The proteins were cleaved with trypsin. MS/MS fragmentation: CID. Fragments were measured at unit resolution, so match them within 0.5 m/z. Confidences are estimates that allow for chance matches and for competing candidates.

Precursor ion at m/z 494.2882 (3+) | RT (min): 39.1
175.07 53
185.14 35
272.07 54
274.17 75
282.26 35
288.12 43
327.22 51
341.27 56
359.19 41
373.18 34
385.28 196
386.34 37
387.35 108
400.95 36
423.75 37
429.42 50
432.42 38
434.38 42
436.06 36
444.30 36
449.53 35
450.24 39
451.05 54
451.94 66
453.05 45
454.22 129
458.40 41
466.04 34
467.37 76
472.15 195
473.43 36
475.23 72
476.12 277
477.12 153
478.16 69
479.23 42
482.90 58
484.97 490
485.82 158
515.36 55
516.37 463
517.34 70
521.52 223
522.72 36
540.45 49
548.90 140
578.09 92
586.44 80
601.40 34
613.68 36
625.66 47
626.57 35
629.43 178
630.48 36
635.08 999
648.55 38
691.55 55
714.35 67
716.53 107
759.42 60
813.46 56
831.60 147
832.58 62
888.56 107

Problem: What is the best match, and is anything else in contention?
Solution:
- VINLGQKDEVPIR (secure)

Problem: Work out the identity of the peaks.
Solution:
175.07 → y1
185.14 → a2
288.12 → y2
327.22 → b3
385.28 → y3
386.34 → y3 13C
521.52 → y9++
548.90 → b10++
578.09 → y10++
635.08 → y11++
691.55 → y12++

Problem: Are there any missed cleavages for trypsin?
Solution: Uncut after K7; total 1.

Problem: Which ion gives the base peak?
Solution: Peak m/z 635.08 -> y11++: the last 11 residues (NLGQKDEVPIR), charge 2+.